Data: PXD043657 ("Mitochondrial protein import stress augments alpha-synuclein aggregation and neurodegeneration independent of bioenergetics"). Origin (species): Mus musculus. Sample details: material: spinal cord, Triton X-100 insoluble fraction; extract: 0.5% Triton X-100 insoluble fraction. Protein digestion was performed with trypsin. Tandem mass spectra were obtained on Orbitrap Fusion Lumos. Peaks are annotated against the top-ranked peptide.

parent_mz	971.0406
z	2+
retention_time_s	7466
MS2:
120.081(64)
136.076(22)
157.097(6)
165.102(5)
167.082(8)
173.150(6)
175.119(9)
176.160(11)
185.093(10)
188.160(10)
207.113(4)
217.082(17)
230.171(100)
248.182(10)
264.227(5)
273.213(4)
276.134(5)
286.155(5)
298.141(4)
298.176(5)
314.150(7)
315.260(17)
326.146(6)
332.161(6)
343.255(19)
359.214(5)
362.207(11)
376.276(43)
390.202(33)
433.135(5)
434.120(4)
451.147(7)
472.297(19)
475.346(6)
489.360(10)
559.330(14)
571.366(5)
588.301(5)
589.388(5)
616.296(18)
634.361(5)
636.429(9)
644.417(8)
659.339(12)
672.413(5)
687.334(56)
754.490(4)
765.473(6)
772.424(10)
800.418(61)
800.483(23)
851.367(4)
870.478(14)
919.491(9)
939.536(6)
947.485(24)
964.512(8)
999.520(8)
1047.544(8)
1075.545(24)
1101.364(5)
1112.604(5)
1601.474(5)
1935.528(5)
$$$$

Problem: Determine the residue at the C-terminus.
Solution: Lysine [K].

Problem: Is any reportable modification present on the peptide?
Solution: Yes. Mods: a TMT 6/10/11-plex tag on the N-terminus, oxidation on M5 and a TMT 6/10/11-plex tag on K12.

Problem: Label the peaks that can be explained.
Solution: 376.28 = y1 +K[+229.1629] | 489.36 = y2 +L | 636.43 = y3 +F | 765.47 = y4 +E | 343.26 = b1 +[+229.1629]-I | 472.30 = b2 +E | 559.33 = b3 +S | 672.41 = b4 +L | 870.48 = b6-CH4SO | 999.52 = b7-CH4SO | 1112.60 = b8-CH4SO | 315.26 = a1 | 644.42 = a4 | 390.20 = IEF internal | 120.08 = immonium F | 230.17 = intact tag

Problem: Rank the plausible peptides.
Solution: [+229.1629]-IESLM[+15.9949]DEIEFLK[+229.1629] 99%